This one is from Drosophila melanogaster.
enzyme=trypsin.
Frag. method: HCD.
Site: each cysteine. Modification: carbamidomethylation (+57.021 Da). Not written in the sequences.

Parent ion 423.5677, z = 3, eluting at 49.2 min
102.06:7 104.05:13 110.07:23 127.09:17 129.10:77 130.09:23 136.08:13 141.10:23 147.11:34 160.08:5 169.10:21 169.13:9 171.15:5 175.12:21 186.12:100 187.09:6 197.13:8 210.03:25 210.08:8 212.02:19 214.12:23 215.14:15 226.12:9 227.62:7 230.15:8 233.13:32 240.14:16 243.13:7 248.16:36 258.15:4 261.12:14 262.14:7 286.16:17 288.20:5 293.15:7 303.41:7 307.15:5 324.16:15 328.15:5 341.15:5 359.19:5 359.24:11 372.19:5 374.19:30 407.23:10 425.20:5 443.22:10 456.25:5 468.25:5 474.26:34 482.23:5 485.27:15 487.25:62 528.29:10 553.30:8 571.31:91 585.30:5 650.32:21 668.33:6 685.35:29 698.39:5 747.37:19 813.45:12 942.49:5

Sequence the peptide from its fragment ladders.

The precursor ion (m/z 423.5677, charge 3+) has a neutral mass of 1267.681 Da.

Starting from water plus a proton (19.018), the y series reads from the C-terminus:
y1 147.11: +128.09 = K
y2 248.16: +101.05 = T
y4 474.26: +226.10 = possibly E + P (order not shown)
y5 571.31: +97.05 = P
y6 685.35: +114.04 = N
y7 813.45: +128.10 = K
y8 942.49: +129.04 = E
Step from the last y ion to MH+: 326.20 = unidentified residues

b ions: N-terminus first, starting mass one proton (1.007):
b2 214.12: +213.11 = possibly G + R, or N + V (order not shown)
b4 456.25: +242.13 = possibly E + L/I, or K + N (order not shown)
b6 698.39: +242.14 = possibly E + L/I, or K + N (order not shown)

The complement of y 942.49 lies 113.09 from b 214.12: L/I

These singly charged ions give only part of the sequence: {213.11}LEKNP{226.10}TK. Leu and Ile weigh the same, so both are written L.

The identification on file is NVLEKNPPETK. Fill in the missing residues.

213.11 Da is NV, whose residues add up to 213.111.
226.10 Da is PE, whose residues add up to 226.095.
Total: 1267.677 Da calculated, 1267.681 Da from the precursor.

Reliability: confident, 99%
Fragment assignments:
a2: 186.12
y5: 571.31
y1-H2O: 129.10
y2: 248.16
y4: 474.26
y1: 147.11
y6: 685.35
y1-NH3: 130.09
b2: 214.12
y5^2: 286.16
EK-H2O internal: 240.14
LEKN internal: 485.27
LE-CO internal: 215.14
PPE internal: 324.16
y7: 813.45
y9^2: 528.29
y7^2: 407.23
y5-H2O: 553.30
y2-H2O: 230.15
imm E: 102.06
LE internal: 243.13
y6-NH3: 668.33
y8: 942.49
b4: 456.25
y3-H2O: 359.19
EKN internal: 372.19
PET internal: 328.15
PPET internal: 425.20
b6: 698.39
EK internal: 258.15